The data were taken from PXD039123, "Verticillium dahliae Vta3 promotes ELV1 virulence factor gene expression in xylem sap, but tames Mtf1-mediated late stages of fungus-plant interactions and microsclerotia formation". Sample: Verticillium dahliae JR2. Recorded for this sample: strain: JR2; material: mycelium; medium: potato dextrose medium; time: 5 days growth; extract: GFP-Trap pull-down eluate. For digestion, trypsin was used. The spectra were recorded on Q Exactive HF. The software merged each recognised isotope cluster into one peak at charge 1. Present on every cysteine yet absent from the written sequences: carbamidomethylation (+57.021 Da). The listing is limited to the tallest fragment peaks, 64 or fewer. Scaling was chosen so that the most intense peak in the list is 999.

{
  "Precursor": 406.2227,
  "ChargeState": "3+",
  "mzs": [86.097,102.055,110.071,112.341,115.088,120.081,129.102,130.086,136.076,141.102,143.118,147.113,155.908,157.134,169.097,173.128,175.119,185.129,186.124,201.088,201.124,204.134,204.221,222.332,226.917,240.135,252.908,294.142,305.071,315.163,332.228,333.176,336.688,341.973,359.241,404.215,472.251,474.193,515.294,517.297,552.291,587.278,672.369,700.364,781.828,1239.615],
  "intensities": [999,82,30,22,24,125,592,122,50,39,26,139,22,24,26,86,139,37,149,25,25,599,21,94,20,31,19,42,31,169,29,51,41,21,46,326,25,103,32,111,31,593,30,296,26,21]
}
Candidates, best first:
* LSRDDLLAEGK, high
Modified residues: none; Chemical formula: C51H89N15O19; Precursor error: +0.3 ppm; Explained intensity: 83%; Bonds covered: 9 of 10; Protein's organism: Verticillium dahliae; Residues the ladder does not order: R3-D4
What each peak is: 86.10 = imm(L/I) | 204.13 = y2 | 587.28 = b5 | 129.10 = y1-H2O | 404.22 = y4 | 700.36 = b6 | 315.16 = y3-H2O | 186.12 = y2-H2O | 147.11 = y1 | 130.09 = y1-NH3 | 517.30 = y5 | 474.19 = SRDD internal | 173.13 = a2 | 102.06 = imm(E) | 333.18 = y3 | 294.14 = b5^2+ | 185.13 = LA internal | 552.29 = y10^2+ | 672.37 = a6 | 201.09 = AE internal | 201.12 = b2 | 472.25 = b4 | 157.13 = LA-CO internal